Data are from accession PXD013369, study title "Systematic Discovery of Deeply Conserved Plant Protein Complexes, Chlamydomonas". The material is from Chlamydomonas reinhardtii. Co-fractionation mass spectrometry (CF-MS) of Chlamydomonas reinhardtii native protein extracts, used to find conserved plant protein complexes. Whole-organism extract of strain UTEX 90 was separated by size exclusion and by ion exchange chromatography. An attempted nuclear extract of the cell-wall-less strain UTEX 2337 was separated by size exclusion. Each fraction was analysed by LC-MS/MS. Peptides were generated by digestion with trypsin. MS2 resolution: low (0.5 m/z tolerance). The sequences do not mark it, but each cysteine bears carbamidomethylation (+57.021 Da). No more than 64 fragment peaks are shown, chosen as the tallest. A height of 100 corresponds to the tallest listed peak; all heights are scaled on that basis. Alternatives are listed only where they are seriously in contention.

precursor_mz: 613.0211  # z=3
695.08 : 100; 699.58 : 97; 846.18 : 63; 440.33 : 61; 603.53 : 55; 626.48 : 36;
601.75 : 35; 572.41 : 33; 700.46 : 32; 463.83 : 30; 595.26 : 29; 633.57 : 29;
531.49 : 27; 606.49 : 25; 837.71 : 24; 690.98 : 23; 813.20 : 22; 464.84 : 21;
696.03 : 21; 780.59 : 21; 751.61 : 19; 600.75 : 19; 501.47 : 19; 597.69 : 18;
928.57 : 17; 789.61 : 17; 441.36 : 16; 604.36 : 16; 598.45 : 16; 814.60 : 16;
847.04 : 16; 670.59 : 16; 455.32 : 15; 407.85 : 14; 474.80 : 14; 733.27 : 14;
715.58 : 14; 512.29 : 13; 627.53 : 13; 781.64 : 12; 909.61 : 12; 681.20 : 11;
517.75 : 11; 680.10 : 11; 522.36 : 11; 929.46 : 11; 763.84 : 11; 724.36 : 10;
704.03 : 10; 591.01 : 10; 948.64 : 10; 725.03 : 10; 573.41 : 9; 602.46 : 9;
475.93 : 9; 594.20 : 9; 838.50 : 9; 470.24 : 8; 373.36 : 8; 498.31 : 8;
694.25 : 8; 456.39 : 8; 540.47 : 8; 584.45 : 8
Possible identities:
#1 KVLVWPWNNQAQLLK (99%)
Modified residues: none
Chemical formula: C88H137N23O20
Calculated mass: 1836.0410 Da
Explained intensity: 42%
Cleavages seen: 10 of 14
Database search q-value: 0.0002
Protein match: Peptidase M11 gametolysin domain-containing protein (CHLRE_03g144564v5, A8J363)
Protein's organism: Chlamydomonas reinhardtii
Residues the ladder does not order: K1-V4, P6-W7
Assigned peaks: y11 2+ at 699.58, b14 2+ at 846.18, b4 at 440.33, b5 at 626.48, y5 at 572.41, y6 at 700.46, b10 2+ at 633.57, y10 2+ at 606.49, y4 at 501.47, y8 at 928.57, b13 2+ at 789.61, b4 13C at 441.36, y7 at 814.60, b7 2+ at 455.32, y7 2+ at 407.85, b8 2+ at 512.29, b5 13C at 627.53, b7 at 909.61, y8 13C at 929.46, y5 13C at 573.41, y3 at 373.36